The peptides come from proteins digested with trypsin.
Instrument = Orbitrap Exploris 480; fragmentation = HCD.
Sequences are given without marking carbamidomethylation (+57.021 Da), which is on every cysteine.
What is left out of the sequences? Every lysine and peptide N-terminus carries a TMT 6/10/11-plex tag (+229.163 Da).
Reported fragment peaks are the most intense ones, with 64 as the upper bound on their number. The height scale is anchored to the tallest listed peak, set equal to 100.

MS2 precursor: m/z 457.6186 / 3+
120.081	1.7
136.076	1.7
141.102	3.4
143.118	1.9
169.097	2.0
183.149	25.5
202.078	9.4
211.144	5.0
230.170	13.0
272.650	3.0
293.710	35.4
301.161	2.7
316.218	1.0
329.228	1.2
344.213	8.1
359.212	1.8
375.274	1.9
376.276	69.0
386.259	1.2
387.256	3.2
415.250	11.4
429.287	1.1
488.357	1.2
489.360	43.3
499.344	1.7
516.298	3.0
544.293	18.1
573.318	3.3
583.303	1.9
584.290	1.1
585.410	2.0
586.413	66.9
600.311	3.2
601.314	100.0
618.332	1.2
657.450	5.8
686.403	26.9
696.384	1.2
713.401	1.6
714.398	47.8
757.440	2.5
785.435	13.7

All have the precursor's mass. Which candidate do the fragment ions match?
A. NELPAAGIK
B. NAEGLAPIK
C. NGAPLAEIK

Answer: B
The number of matched b and y ions is 3 for A, 12 for B and 3 for C.

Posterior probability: 0.99
Matched peaks: 141.10 = int(AP-28), 169.10 = int(AP), 183.15 = int(PI-28), 211.14 = int(PI), 230.17 = intact tag, 293.71 = y3^2, 316.22 = a1, 329.23 = y4^2, 344.21 = b1, 376.28 = y1, 387.26 = a2, 415.25 = b2, 489.36 = y2, 516.30 = a3, 544.29 = b3, 573.32 = a4, 583.30 = b4-18, 584.29 = b4-17, 586.41 = y3, 601.31 = b4, 657.45 = y4, 686.40 = a5, 696.38 = b5-18, 714.40 = b5, 757.44 = a6, 785.44 = b6